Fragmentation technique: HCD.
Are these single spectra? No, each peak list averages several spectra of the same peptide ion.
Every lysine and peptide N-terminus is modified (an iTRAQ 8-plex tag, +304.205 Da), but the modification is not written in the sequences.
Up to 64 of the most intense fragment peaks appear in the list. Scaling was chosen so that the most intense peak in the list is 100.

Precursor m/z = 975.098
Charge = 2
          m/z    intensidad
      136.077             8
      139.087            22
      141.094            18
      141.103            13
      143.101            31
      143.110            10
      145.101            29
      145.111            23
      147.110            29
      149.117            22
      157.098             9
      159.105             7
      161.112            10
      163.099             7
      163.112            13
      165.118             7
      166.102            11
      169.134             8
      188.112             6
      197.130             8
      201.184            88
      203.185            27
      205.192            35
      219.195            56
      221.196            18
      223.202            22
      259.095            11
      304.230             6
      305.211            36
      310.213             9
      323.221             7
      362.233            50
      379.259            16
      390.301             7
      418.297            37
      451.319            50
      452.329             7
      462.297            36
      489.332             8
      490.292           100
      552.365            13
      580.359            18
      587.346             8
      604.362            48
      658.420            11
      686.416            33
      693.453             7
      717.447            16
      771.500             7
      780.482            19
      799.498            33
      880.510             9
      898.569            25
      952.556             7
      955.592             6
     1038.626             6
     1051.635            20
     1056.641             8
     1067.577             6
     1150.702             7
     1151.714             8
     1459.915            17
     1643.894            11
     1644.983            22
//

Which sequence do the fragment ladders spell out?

In neutral form, the 2+ precursor at m/z 975.098 has a mass of 1948.181 Da.

In the y series, reading runs from the C-terminus and begins at water plus a proton (19.018):
y1 451.319: +432.301 = K(+304.21)
y2 580.359: +129.040 = E
y3 693.453: +113.094 = L/I
y4 780.482: +87.029 = S
y? 1051.635: +271.153 = a stretch of undetermined residues
y? 1150.702: +99.067 = V
y? 1459.915: +309.213 = a stretch of undetermined residues
What is left from the last y ion to MH+: 489.27 = tentatively A + N, or G + Q, after taking off the terminal +304.21, order unknown

b ions: N-terminus first, starting mass one proton (1.007):
b1 362.233: +361.226 = G with the terminal +304.21
b2 490.292: +128.059 = Q
b3 587.346: +97.054 = P
b4 686.416: +99.070 = V
b5 799.498: +113.082 = L/I
b6 898.569: +99.071 = V
b7 955.592: +57.023 = G
b8 1056.641: +101.049 = T

b 1056.641 plus y 780.482 differs from the neutral mass plus two protons by 113.07 = L/I

The peptide GQPVLVGTISIEK is the match, with a theoretical mass of 1948.182 Da. Note that the steps do not separate L from I.

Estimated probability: 99%
Matched peaks: 451.32 is y1, 580.36 is y2, 693.45 is y3, 780.48 is y4, 1051.64 is y7, 1150.70 is y8, 1459.92 is y11, 362.23 is b1, 490.29 is b2, 587.35 is b3, 686.42 is b4, 799.50 is b5, 898.57 is b6, 955.59 is b7, 1056.64 is b8, 1038.63 is b8-H2O, 1151.71 is b9-H2O, 462.30 is a2, 658.42 is a4, 771.50 is a5, 310.21 is internal PVL, 305.21 is whole tag, 452.33 is y1 isotope